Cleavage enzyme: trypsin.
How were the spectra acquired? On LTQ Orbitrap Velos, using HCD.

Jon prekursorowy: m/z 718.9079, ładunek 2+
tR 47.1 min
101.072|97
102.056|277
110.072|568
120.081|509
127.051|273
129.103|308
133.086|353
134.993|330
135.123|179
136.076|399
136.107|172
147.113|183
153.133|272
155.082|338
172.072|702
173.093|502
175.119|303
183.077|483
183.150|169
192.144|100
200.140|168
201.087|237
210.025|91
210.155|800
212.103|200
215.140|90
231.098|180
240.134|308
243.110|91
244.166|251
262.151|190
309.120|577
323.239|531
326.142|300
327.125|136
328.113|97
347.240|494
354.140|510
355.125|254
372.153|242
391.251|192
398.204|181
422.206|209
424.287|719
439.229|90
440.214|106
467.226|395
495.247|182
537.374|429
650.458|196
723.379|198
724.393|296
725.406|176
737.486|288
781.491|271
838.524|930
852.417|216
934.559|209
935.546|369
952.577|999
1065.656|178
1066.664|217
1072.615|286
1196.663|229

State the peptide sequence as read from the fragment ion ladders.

A neutral mass of 1435.801 Da follows from the precursor at m/z 718.9079 with charge 2+.

In the y series, reading runs from the C-terminus and begins at water plus a proton (19.018):
y1 153.133: +134.115 = K(+6.02)
y2 210.155: +57.022 = G
y3 323.239: +113.084 = L/I
y4 424.287: +101.048 = T
y5 537.374: +113.087 = L/I
y6 650.458: +113.084 = L/I
y7 737.486: +87.028 = S
y8 838.524: +101.038 = T
y9 952.577: +114.053 = N
y10 1065.656: +113.079 = L/I
MH+ - last y ion: 371.15 = a gap of unknown composition

b series, read from the N-terminus, beginning at a proton (1.007):
b2 201.087: +200.080 = a gap consistent with A + E
b4 372.153: +171.066 = a gap consistent with G + N

Combined: <200.080><171.066>LNTSLLTLGK(+6). These steps give only the mass of each gap. L stands for leucine or isoleucine, which have the same mass.

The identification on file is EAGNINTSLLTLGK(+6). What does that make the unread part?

200.080 = EA (calculated 200.080)
171.066 = GN (calculated 171.064)
Calculated mass 1435.798 Da; observed 1435.801 Da.

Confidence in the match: very high
Peak identities: 952.577 y9, 838.524 y8, 210.155 y2, 424.287 y4, 172.072 internal-GN, 323.239 y3, 354.140 b4-H2O, 173.093 a2, 183.077 b2-H2O, 537.374 y5, 467.226 b5-H2O, 935.546 y9-NH3, 737.486 y7, 102.056 a1, 153.133 y1, 355.125 b4-NH3, 372.153 b4, 201.087 b2, 1066.664 y10 M+1, 934.559 y9-H2O, 650.458 y6, 135.123 y1-H2O, 1065.656 y10, 136.107 y1-NH3, 192.144 y2-H2O, 243.110 internal-AGN, 215.140 internal-LT